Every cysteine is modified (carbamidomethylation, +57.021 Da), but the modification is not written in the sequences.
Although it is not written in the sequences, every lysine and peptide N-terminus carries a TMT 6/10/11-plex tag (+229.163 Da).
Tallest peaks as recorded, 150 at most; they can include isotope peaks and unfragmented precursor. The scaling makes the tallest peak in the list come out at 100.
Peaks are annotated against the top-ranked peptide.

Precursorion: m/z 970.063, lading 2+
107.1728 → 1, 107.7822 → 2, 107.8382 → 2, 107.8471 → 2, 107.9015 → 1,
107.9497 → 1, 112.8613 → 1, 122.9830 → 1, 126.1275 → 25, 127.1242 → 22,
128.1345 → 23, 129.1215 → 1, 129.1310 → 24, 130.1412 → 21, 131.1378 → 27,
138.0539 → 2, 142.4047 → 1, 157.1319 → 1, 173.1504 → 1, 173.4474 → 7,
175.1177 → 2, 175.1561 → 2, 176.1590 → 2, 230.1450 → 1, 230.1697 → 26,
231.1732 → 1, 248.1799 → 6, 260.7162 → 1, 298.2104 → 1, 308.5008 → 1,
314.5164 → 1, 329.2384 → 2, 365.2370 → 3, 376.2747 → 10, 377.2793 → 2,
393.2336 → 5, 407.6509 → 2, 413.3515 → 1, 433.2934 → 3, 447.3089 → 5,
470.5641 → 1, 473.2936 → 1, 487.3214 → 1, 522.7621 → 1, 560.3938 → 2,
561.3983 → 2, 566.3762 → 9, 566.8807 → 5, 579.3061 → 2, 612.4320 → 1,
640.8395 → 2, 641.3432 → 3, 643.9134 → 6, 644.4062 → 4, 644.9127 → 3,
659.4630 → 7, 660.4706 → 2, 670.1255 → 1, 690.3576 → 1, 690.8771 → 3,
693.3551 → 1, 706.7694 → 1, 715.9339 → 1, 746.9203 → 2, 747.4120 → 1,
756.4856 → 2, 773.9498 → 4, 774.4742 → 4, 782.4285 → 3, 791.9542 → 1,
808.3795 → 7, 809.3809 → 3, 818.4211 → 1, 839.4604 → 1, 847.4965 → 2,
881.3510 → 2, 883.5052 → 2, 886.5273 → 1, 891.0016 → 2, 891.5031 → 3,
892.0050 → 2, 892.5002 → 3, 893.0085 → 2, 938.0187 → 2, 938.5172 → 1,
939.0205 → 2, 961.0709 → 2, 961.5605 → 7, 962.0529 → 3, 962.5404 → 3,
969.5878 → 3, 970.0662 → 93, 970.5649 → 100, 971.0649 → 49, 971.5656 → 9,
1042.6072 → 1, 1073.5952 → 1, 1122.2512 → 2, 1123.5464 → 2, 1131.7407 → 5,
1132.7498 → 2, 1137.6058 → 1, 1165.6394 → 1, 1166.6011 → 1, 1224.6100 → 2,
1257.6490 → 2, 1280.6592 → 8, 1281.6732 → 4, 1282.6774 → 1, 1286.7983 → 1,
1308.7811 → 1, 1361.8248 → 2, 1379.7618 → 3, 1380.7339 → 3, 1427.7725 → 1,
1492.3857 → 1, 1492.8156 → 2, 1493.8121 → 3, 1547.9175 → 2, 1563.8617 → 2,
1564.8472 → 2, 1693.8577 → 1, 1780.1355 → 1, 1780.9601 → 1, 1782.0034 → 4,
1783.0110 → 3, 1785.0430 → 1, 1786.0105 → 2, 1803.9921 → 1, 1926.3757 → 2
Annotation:
y1 +K	376.27
y2 +A	447.31
y3 +L	560.39
y4 +V	659.46
y6 +KD	1131.74
y6 2+	566.38
y9 2+ +WND	773.95
b1 +Y	393.23
b2 +W	579.31
b3 +N	693.36
b4 +D	808.38
b5 +K	1165.64
b6 +D	1280.66
b6 2+	640.84
b7 2+ +V	690.36
b8 +L	1492.82
b8 2+	746.92
b9 +A	1563.86
b9 2+	782.43
y5-H2O	756.49
a1	365.24
precursor-H2O 2+	961.07
precursor-NH3 2+	961.56
precursor 2+	970.07
cleaved tag	230.17
reporter	126.13
reporter	127.12
reporter	128.13
reporter	129.13
reporter	130.14
reporter	131.14
cleaved tag isotope	231.17
y1 isotope	377.28
y6 2+ isotope	566.88
b6 2+ isotope	641.34
y4 isotope	660.47
b4 isotope	809.38
precursor 2+ isotope	970.56
precursor 2+ 2nd isotope	971.06
precursor 2+ 3rd isotope	971.57
y6 isotope	1132.75
b6 isotope	1281.67
b6 2nd isotope	1282.68
b8 isotope	1493.81
Sequence: YWNDKDVLAK (prob. 0.99)
Modified residues: only the fixed ones | Chemical formula: C82[13C]12H146N17[15N]3O23 | Intensity explained: 77% | Bond coverage: 9 of 9 | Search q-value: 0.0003 | Order taken from the database: none

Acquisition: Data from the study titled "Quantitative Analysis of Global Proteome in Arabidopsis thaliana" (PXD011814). Species sampled: Arabidopsis thaliana. Experimental condition: material: seedling. Cleavage enzyme: trypsin. Peptides were fragmented with HCD and the spectra were recorded on Q Exactive.